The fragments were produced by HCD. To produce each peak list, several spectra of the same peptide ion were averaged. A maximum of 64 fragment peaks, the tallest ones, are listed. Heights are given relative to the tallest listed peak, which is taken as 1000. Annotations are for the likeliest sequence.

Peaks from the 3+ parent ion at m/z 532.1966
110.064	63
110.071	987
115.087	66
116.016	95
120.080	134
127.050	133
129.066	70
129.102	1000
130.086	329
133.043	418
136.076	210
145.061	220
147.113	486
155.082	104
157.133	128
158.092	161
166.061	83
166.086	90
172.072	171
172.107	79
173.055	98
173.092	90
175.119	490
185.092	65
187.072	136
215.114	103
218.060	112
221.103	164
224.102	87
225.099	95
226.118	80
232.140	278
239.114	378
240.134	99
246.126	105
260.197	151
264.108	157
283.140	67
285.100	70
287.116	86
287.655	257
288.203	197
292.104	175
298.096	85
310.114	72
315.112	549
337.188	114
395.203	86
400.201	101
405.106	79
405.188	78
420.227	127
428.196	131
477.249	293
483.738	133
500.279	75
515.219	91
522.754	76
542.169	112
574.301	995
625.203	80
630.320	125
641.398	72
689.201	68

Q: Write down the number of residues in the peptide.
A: It has 13 residues.

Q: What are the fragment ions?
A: 147.113: y1, 260.197: y2, 420.227: y3, 477.249: y4, 574.301: y5, 287.655: y5(2+), 173.055: b2, 129.102: y1-H2O, 130.086: y1-NH3, 145.061: a2, 315.112: internal-PGC[+57.0215], 405.106: internal-C[+57.0215]ED, 428.196: internal-PGC[+57.0215]L, 542.169: internal-HC[+57.0215]ED, 110.071: Imm-H, 133.043: Imm-C(cam)

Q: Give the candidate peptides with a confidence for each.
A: DGC[+57.0215]M[+15.9949]HC[+57.0215]EDPGC[+57.0215]LK
Match confidence: 99%

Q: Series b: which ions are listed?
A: b2.

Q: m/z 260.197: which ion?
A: For m/z 260.197, the assignment is y2: the last 2 residues (LK), charge 1+.